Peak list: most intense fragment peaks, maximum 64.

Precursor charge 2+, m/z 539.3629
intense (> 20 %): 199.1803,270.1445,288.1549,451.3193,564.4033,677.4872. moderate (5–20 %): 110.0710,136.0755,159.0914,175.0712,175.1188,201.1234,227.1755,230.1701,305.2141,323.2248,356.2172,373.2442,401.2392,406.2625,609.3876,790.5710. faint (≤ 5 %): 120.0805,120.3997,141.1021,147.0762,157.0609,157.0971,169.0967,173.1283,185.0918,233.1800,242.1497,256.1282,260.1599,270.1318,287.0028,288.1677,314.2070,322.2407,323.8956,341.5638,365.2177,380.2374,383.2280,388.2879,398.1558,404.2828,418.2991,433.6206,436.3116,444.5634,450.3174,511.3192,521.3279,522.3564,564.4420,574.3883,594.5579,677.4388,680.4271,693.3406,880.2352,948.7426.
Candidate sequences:
  SSLIILK(+304.21) | 30%
  SSILIIK(+304.21) | 30%
  SSLIIIK(+304.21) | 30%
Leucine and isoleucine cannot be told apart here.
Annotated peaks for the leading candidate: 147.08 is a_2, 157.06 is b_2-H2O, 173.13 is int. SL-CO, 175.07 is b_2, 199.18 is int. LI-CO, 201.12 is int. SL, 227.18 is int. LI, 260.16 is a_3, 270.14 is b_3-H2O, 288.15 is b_3, 305.21 is cleaved tag, 314.21 is int. SLI, 373.24 is a_4, 383.23 is b_4-H2O, 401.24 is b_4, 451.32 is y_1, 564.40 is y_2, 677.49 is y_3, 790.57 is y_4

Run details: Organism: Homo sapiens. Cleavage enzyme: trypsin. MS/MS on Orbitrap Exploris 480, fragmentation by HCD.